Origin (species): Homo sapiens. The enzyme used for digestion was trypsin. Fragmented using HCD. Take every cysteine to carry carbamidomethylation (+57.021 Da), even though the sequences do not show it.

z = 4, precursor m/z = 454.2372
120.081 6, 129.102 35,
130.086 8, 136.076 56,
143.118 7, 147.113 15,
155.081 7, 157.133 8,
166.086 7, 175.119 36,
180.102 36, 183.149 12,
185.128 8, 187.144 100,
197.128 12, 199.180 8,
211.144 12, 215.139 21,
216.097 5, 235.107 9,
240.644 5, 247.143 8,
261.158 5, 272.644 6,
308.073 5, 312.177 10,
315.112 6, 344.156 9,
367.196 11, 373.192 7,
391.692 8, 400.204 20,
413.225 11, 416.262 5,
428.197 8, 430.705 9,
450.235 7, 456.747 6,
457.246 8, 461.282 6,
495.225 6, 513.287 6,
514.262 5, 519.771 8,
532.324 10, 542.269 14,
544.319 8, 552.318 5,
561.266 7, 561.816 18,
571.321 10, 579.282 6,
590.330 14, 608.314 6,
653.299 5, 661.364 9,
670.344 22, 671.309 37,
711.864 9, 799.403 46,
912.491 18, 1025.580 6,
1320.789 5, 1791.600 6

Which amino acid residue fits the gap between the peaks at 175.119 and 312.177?
The step is 137.058; histidine (H) has residue mass 137.059 and matches it.

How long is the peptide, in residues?
15 residues.

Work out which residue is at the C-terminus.
That is arginine (R).

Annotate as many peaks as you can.
175.119 y1; 312.177 y2; 413.225 y3; 542.269 y4; 671.309 y5; 799.403 y6; 400.204 y6++; 912.491 y7; 456.747 y7++; 1025.580 y8; 513.287 y8++; 561.816 y9++; 590.330 y10++; 670.344 y11++; 215.139 b2; 653.299 y5-H2O; 391.692 y6-NH3++; 197.128 b2-H2O; 457.246 b4-H2O; 187.144 a2; 155.081 int GP; 183.149 int PL-CO; 211.144 int PL; 308.073 int M[Oxidation]C; 315.112 int CGP; 428.197 int CGPL

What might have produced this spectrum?
TILM[Oxidation]CGPLIKEETHR
Reliability: secure
Could also be: nothing close

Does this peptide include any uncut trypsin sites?
1 in total, after K10.

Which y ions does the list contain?
y1, y2, y3, y4, y5, y6, y7, y8, y9, y10 and y11.